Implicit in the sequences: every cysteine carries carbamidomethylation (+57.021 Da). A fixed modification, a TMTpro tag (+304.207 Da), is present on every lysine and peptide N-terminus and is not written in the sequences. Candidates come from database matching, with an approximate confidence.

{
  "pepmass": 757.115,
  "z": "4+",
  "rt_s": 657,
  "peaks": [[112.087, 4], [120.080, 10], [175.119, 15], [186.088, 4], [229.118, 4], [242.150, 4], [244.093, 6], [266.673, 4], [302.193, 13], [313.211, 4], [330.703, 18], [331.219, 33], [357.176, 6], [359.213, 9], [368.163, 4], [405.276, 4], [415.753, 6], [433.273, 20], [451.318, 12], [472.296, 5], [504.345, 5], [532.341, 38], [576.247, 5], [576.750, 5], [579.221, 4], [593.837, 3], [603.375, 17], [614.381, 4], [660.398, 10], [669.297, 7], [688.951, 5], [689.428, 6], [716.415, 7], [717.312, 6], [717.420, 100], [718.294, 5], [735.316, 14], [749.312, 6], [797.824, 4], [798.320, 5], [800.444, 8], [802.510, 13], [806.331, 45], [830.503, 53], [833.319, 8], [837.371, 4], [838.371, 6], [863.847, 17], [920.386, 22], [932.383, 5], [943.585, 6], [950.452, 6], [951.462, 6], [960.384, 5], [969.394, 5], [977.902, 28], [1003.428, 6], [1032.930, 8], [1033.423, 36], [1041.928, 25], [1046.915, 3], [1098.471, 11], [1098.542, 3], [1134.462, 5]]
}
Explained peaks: b(6) 717.420; b(7) 830.503; y(13)^2 806.331; b(3) 532.341; y(17)-NH3^2 1033.423; y(2) 331.219; y(16)^2 977.902; y(17)^2 1041.928; y(15)^2 920.386; b(2) 433.273; b(4) 603.375; y(14)^2 863.847; y(1) 175.119; y(5) 735.316; a(7) 802.510; y(18)^2 1098.471; b(5) 660.398; y(17)-H2O^2 1032.930; y(6)-NH3 833.319; y(11)^2 669.297; y(8)-NH3 1003.428; b(8) 943.585; internal-IQD 357.176; internal-QD 244.093; y(5)-H2O 717.312; a(6) 689.428; y(12)^2 749.312; a(3) 504.345; y(16)-NH3^2 969.394; y(7)-NH3 932.383; y(9)-NH3 1134.462; y(9)^2 M+1 576.750; y(9)^2 576.247; y(5)-NH3 718.294; y(13)-NH3^2 M+1 798.320; y(5)^2 368.163; internal-DL 229.118; y(2)-H2O 313.211; a(2) 405.276; internal-IQ 242.150; y(13)-NH3^2 797.824; imm R-NH3 112.087; internal-AGG 186.088
Candidate: GAVAGGLIQDLDNCSVMAVDCEDRR (confidence 0.99)
Molecular formula: C116[13C]7H206N36[15N]2O44S3
Calculated mass: 3024.4388 Da
Bonds covered: 17 of 24
From protein: DCC-interacting protein 13-beta (APPL2, Q8NEU8)
Position in protein: 315-339
Precursor neutral mass: 3024.431 Da
Stretches of unproven order: G1-A2, S15-V16, M17-D20, C21-D23

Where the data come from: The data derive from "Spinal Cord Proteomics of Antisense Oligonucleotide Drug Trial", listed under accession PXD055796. The sample was taken from Homo sapiens. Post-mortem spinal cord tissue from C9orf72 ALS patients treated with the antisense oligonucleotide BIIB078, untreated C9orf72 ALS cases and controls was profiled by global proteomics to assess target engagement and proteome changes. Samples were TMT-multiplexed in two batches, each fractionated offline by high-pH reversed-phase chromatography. Cleaved with trypsin. Fragment spectra were generated by HCD and measured on Orbitrap Astral.